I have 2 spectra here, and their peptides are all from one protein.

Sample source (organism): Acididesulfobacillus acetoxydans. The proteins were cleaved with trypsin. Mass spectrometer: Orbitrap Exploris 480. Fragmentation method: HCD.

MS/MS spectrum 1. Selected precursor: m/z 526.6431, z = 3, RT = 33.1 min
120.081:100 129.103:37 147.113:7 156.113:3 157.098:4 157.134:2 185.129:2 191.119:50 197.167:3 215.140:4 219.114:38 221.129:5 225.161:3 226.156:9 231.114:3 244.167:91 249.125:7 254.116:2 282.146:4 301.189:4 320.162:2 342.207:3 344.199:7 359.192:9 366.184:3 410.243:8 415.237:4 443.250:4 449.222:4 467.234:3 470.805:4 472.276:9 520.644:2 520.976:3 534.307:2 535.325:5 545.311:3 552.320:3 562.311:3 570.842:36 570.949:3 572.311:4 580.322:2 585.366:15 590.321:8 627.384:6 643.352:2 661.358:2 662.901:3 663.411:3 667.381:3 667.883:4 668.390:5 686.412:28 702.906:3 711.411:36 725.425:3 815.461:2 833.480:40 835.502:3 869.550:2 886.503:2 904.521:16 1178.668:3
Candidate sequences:
1. GVN(-17.03)ALAEAVRVTLGPK (prob. 90%)
Fragment matches: 244.167 y2, 129.103 a2, 711.411 y14^2+, 570.842 y11^2+, 226.156 y2-H2O, 147.113 y1, 627.384 y12^2+, 668.390 b14^2+ isotope, 535.325 y10^2+, 470.805 y9^2+, 282.146 int. N(-17.03)AL, 667.883 b14^2+, 301.189 y3, 157.098 b2, 702.906 y14-NH3^2+, 662.901 y13^2+, 254.116 b3

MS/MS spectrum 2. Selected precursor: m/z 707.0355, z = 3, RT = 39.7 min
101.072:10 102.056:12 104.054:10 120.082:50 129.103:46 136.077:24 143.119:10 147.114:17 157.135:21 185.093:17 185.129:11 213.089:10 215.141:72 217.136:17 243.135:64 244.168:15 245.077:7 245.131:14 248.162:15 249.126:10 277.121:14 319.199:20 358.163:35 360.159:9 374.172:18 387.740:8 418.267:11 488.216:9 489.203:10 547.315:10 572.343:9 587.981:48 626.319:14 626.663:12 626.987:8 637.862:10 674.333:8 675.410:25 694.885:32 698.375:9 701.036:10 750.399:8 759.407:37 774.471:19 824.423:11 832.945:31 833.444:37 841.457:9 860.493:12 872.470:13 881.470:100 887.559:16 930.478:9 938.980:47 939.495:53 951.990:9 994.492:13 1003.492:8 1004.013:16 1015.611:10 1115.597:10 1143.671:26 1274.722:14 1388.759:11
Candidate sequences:
1. LEDPFENMGAQLVKEVATK (prob. 99%)
Fragment matches: 881.470 y16^2+, 215.141 a2, 243.135 b2, 120.082 Imm-F, 587.981 y16^3+, 938.980 y17^2+, 129.103 y1-H2O, 833.444 y15^2+ isotope, 759.407 y14^2+, 358.163 b3, 694.885 y13^2+, 832.945 y15^2+, 1143.671 y11, 675.410 y6, 319.199 y3, 774.471 y7, 374.172 int. PFE, 147.114 y1, 185.093 int. DP-CO, 217.136 int. PF-CO, 887.559 y8, 248.162 y2, 245.131 int. PF, 1274.722 y12, 277.121 int. FE, 626.319 y17^3+, 872.470 y16-H2O^2+, 994.492 y18-H2O^2+, 102.056 Imm-E, 1388.759 y13, 418.267 y4, 824.423 y15-NH3^2+, 489.203 int. EDPF, 637.862 y12^2+, 104.054 Imm-M, 101.072 Imm-Q, 249.126 int. FE-CO, 701.036 precursor-H2O^3+, 547.315 y5, 1015.611 y9, 213.089 int. DP, 360.159 int. DPF, 930.478 y17-NH3^2+, 488.216 int. PFEN, 572.343 y11^2+, 750.399 y14-H2O^2+, 387.740 y7^2+, 1003.492 y18^2+, 245.077 int. ED

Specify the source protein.
Chaperonin GroEL (groEL, A0A8S0XW11).

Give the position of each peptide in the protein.
GVNALAEAVRVTLGPK (18-33), LEDPFENMGAQLVKEVATK (61-79).

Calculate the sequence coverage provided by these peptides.
The covered part amounts to 35 of 546 residues (6%).